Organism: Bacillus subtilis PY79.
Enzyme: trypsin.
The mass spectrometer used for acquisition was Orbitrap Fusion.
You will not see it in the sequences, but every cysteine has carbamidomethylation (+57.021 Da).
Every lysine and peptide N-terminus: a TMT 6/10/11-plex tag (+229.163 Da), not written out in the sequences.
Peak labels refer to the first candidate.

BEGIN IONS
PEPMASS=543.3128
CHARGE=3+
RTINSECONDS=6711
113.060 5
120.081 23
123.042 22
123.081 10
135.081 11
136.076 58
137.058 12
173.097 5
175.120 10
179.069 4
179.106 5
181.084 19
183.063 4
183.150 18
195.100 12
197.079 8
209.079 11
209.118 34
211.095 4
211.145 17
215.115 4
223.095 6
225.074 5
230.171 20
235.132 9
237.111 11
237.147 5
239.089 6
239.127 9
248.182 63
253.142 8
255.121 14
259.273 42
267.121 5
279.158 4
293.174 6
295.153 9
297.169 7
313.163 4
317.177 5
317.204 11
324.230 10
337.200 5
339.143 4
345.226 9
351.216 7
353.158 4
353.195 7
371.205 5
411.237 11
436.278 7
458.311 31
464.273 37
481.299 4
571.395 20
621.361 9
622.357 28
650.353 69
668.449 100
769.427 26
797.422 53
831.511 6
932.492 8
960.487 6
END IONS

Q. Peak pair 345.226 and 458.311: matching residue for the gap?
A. The gap equals 113.085 and corresponds to leucine or isoleucine (L/I), which has a residue mass of 113.084.

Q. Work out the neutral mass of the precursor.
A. First m/z − 1.00728, then × 3: 1626.917 Da.

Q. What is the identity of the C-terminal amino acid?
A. Arginine (R).

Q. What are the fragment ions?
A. {"y1 +R": 175.120, "y3 +LG": 345.226, "y4 +I": 458.311, "y5 +I": 571.395, "y6 +P": 668.449, "y7 +Y": 831.511, "b1 +S": 317.204, "b2 +F": 464.273, "b3 +W": 650.353, "b4 +F": 797.422, "b5 +Y": 960.487, "y2-NH3": 215.115, "a2": 436.278, "a3": 622.357, "a4": 769.427, "a5": 932.492, "int(PI-CO)": 183.150, "int(PI)": 211.145, "int(PII)": 324.230, "imm(F)": 120.081, "imm(Y)": 136.076, "tag ion": 230.171}

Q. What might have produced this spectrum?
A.
* SFWFYPIILGR (prob. 0.99)

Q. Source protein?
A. Transporter (B4122_2914, A0AAP1H8M8), residues 154 to 164 (not unique: other genes encoding it, 3).

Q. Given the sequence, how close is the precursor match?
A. A theoretical m/z of 543.3115 puts the error at +2.5 ppm.